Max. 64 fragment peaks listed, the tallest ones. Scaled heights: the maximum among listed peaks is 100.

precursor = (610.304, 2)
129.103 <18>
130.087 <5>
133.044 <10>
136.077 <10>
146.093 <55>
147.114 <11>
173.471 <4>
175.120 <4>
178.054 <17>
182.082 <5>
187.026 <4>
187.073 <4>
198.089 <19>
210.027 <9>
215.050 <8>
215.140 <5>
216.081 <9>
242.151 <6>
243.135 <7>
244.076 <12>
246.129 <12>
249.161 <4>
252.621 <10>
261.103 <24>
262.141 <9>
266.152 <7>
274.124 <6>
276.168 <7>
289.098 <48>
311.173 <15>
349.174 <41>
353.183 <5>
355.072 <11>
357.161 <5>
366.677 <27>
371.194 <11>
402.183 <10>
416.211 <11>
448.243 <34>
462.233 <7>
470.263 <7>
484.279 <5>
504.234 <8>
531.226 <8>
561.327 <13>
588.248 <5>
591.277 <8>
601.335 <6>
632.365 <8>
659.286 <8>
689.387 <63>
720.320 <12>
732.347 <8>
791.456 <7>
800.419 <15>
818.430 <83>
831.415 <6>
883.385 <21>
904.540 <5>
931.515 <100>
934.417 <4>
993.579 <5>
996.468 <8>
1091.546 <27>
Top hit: (cam)-AC(cam)LEGAIVSDK
Estimated probability: 0.90
Modified residues: carbamidomethylation on the N-terminus and carbamidomethylation on C2
Chemical formula: C50H86N14O19S
Backbone bonds with an ion: 10 of 10
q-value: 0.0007
Observed mass: 1218.593 Da
Order not shown by the fragments: none
Peak labels: 931.52 y9, 818.43 y8, 689.39 y7, 289.10 b2, 349.17 y3, 448.24 y4, 1091.55 y10, 261.10 a2, 129.10 y1-H2O, 800.42 y8-H2O, 561.33 y5, 246.13 internal C(cam)L-CO, 147.11 y1, 371.19 internal LEGA, 402.18 b3, 133.04 Imm-C(cam), 262.14 y2, 632.37 y6, 531.23 b4, 659.29 b6, 243.14 internal LE, 274.12 internal C(cam)L, 242.15 internal GAI, 588.25 b5, 130.09 y1-NH3, 215.14 internal LE-CO, 187.07 internal EG

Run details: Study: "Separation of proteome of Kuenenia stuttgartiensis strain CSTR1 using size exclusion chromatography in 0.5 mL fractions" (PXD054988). The sample derives from Candidatus Kuenenia stuttgartensis. Proteins were proteolysed with trypsin. Instrument and fragmentation method: Orbitrap Fusion, HCD.